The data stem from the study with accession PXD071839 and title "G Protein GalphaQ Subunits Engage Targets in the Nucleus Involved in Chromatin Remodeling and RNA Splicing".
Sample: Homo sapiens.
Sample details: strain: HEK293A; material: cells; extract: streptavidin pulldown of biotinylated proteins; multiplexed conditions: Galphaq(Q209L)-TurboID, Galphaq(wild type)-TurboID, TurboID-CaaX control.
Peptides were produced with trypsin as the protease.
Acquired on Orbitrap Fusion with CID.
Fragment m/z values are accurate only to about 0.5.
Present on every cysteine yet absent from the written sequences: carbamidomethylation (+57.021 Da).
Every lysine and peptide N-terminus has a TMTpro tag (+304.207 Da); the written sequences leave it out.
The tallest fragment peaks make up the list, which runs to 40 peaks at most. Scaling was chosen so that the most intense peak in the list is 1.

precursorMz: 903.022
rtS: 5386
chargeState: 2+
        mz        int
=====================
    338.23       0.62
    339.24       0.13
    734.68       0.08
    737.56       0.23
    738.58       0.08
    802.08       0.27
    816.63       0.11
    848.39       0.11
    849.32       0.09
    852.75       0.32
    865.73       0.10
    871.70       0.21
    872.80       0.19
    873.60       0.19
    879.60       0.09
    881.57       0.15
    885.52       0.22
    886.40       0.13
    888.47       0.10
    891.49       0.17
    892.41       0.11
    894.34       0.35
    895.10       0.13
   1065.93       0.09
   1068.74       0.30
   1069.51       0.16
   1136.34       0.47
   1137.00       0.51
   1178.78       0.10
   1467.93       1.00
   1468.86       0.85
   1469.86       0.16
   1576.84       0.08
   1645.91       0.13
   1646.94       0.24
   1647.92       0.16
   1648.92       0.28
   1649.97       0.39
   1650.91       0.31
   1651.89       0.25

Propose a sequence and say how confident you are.
KGTGLLSSDYR
P(correct): 0.98
Alternative assignments: none found

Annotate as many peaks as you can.
338.23 y2+ | 734.68 b9++ | 737.56 b1+ | 738.58 b1+ 13C | 894.34 precursor-H2O++ | 1065.93 b5+ | 1068.74 y10+ | 1178.78 b6+ | 1467.93 b9+ | 1468.86 b9+ 13C

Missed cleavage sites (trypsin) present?
The chain stayed uncut after K1, which makes 1.